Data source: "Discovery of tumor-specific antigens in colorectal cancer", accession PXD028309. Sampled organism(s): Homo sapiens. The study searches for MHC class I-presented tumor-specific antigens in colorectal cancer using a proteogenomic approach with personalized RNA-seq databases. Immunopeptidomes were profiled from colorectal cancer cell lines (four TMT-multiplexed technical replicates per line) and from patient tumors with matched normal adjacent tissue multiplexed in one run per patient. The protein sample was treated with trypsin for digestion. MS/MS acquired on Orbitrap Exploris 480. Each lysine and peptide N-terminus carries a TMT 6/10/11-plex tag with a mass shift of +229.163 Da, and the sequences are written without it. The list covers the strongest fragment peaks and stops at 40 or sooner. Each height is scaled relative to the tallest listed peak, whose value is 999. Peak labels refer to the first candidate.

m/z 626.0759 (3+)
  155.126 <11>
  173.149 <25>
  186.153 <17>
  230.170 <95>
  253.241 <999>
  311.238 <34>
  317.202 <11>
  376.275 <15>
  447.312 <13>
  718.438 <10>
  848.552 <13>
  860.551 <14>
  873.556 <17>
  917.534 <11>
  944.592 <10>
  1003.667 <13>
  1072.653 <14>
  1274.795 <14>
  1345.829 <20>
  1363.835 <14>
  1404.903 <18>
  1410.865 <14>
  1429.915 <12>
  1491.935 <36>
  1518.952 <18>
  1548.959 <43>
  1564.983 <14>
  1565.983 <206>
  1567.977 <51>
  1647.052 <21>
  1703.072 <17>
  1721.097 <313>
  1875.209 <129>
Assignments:
* 230.170 = cleaved tag
* 317.202 = b1
* 376.275 = y1
* 447.312 = y2
* 873.556 = b4
* 944.592 = b5
* 1003.667 = y5
* 1072.653 = b6
* 1429.915 = b7
Best match: SAQKAQKAK (90%)
Modified residues: only the fixed ones
Calculated monoisotopic mass: 1875.2077 Da
Precursor mass error: -1.0 ppm
Intensity explained: 9%
Neutral mass: 1875.206 Da
Order taken from the database: A2-K4